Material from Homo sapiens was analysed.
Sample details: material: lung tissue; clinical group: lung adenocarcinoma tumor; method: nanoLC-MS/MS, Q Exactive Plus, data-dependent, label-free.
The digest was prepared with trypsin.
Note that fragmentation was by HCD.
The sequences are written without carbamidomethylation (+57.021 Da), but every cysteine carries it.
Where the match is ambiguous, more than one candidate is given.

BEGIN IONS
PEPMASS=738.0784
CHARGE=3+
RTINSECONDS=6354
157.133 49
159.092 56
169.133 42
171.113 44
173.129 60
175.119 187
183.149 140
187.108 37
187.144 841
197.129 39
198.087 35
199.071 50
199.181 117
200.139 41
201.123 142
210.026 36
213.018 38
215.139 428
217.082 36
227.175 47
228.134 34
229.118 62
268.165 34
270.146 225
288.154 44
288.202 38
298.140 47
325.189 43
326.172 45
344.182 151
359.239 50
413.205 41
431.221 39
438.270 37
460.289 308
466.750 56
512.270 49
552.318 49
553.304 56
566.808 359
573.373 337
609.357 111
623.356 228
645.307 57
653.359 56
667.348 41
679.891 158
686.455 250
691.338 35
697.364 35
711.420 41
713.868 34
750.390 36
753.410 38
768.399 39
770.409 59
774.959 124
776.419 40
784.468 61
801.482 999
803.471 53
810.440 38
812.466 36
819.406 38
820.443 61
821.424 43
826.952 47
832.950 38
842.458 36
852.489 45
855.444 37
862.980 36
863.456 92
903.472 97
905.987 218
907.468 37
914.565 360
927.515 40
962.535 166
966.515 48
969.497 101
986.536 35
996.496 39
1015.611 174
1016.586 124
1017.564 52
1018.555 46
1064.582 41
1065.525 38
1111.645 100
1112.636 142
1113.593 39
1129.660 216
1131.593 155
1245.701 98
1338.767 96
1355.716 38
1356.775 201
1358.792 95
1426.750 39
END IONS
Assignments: 175.119 is y1, 288.202 is y2, 359.239 is y3, 460.289 is y4, 573.373 is y5, 686.455 is y6, 801.482 is y7, 914.565 is y8, 1015.611 is y9, 1129.660 is y10, 1356.775 is y13, 623.356 is y18^3, 215.139 is b2, 344.182 is b3, 645.307 is b6, 855.444 is b8, 969.497 is b10, 1111.645 is y10-H2O, 1112.636 is y10-NH3, 1338.767 is y13-H2O, 774.959 is y15-H2O^2, 197.129 is b2-H2O, 326.172 is b3-H2O, 413.205 is b4-H2O, 512.270 is b5-H2O, 187.144 is a2, 171.113 is int. LG, 187.108 is int. SV, 199.071 is int. ES-H2O, 199.181 is int. IL-CO, 200.139 is int. LN-CO, 201.123 is int. ID-CO, 217.082 is int. ES, 227.175 is int. IL, 228.134 is int. LN, 229.118 is int. ID, 268.165 is int. PLG, 325.189 is int. PLGG, 438.270 is int. PLGGL
Top hit: TLESVDPLGGLNTIDILTAIR at M+1 - 0.90
Mods: none
Formula: C97H167N25O33
Calculated mass: 2210.2158 Da
Matched intensity: 61%
Protein match: Dynamin-1-like protein (DNM1L, O00429)
Residues: 377-397
Taxon: Homo sapiens
Measured neutral mass: 2211.213 Da (M+1 peak)